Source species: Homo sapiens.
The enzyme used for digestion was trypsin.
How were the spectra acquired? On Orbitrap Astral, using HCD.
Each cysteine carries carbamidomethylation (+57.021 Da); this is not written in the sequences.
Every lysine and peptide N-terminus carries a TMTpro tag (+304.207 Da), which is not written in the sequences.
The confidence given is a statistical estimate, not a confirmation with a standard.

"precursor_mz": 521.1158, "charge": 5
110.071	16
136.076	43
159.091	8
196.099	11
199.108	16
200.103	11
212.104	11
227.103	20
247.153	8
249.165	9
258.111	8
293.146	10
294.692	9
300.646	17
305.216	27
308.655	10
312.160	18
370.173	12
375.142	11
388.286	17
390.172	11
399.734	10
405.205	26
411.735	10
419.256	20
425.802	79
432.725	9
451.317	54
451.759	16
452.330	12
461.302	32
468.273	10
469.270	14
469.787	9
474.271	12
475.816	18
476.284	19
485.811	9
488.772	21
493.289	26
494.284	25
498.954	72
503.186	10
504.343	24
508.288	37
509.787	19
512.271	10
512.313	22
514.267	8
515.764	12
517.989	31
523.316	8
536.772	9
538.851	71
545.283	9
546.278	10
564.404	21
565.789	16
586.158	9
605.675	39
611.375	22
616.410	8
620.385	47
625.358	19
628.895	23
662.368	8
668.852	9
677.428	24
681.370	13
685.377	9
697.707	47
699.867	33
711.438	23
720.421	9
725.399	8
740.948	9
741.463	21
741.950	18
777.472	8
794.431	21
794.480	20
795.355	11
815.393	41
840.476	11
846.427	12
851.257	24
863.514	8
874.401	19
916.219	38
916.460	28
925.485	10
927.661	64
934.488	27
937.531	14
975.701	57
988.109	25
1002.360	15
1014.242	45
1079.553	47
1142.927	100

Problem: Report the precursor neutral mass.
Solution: 2600.543 Da [(m/z − 1.00728) × 5].

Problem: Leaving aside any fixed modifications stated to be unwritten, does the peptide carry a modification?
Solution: Yes. Modification list: oxidation on M12.

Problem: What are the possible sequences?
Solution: LKPEYLQALPEM[Oxidation]LK
Chance of being right: 0.99

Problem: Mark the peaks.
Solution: 451.317 y1; 564.404 y2; 711.438 y3; 840.476 y4; 937.531 y5; 469.270 y5^2; 625.358 y8^2; 425.802 b2^2; 538.851 b4^2; 620.385 b5^2; 740.948 b7^2; 411.735 y4-18^2; 611.375 b5-18^2; 136.076 imm(Y)